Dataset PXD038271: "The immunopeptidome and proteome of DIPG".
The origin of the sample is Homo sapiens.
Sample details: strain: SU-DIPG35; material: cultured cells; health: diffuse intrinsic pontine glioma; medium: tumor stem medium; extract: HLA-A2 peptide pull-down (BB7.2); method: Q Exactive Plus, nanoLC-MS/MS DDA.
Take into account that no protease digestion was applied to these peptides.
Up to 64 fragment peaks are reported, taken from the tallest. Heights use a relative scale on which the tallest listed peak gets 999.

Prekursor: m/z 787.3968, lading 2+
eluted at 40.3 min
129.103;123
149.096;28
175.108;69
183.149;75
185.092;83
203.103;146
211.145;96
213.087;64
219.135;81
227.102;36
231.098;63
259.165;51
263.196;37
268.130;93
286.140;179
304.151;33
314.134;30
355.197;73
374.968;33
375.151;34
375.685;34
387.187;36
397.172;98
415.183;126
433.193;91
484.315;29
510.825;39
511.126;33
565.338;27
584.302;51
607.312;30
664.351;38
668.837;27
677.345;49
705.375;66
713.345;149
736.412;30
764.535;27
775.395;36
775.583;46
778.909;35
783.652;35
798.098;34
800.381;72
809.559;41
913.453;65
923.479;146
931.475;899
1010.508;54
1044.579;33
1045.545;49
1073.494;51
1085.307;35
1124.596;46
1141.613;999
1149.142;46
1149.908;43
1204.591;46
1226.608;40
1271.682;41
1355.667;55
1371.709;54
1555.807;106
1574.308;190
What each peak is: 175.11 (a2), 183.15 (PL-28 internal), 185.09 (b2-18), 203.10 (b2), 211.15 (PL internal), 213.09 (TE-18 internal), 219.14 (y2), 227.10 (EP internal), 231.10 (TE internal), 286.14 (b3-18), 304.15 (b3), 355.20 (PEK internal), 415.18 (b4-18), 433.19 (b4), 565.34 (PLPEK internal), 584.30 (PEKTQ internal), 677.35 (y12-18^2), 705.38 (y6), 713.35 (b13-17^2), 913.45 (y8-18), 931.48 (y8), 1124.60 (y10-17), 1141.61 (y10), 1226.61 (b11), 1355.67 (b12), 1371.71 (y12)
Hits: {"TTTEPLPEKTQESL": 0.99}
PTMs: none
Chemical formula: C67H112N16O27
Precursor mass error: -5.9 ppm
Intensity explained: 65%
Bond coverage: 7 of 13
Protein match: Tumor protein D52 (TPD52, P55327)
Residues: 211-224
Organism: Homo sapiens
Precursor neutral mass: 1572.779 Da
Order taken from the database: P5-L6, P7-E8, K9-Q11, S13-L14